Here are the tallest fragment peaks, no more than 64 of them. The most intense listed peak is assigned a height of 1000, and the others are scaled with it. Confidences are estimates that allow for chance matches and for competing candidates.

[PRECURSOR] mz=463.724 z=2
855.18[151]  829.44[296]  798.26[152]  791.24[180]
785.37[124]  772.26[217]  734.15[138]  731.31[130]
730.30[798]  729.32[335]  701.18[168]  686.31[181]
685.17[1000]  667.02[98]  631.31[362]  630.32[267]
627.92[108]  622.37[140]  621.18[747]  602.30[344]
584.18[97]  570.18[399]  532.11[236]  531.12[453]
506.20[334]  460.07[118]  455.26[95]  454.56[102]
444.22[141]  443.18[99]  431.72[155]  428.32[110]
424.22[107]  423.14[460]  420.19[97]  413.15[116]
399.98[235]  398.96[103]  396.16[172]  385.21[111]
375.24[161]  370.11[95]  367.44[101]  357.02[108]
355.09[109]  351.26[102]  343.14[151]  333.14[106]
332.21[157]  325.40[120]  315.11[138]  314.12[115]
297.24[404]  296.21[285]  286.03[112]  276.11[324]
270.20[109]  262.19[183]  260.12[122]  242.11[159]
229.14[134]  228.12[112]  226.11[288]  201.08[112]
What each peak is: 276.11 = y2 +TR, 423.14 = y3 +F, 570.18 = y4 +M(ox), 685.17 = y5 +D, 798.26 = y6 +L, 855.18 = y7 +G, 428.32 = y7²⁺, 242.11 = b3 +AGL, 357.02 = b4 +D, 734.15 = b7-H2O, 454.56 = parent-H2O²⁺, 424.22 = y3 13C, 686.31 = y5 13C
Assignment: AGLDM(ox)FTR (low, 50%); else AGIDM(ox)FTR (low, 50%)

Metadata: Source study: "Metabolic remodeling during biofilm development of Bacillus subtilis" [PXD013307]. Source species: Bacillus subtilis subsp. subtilis NCIB 3610 = ATCC 6051 = DSM 10. Recorded for this sample: strain: NCIB 3610; material: pellicle biofilm cells; time: 32 h. Proteolysis was carried out with trypsin. Ion dissociation was performed by HCD. Fragment masses are of low resolution, good to about 0.5 m/z.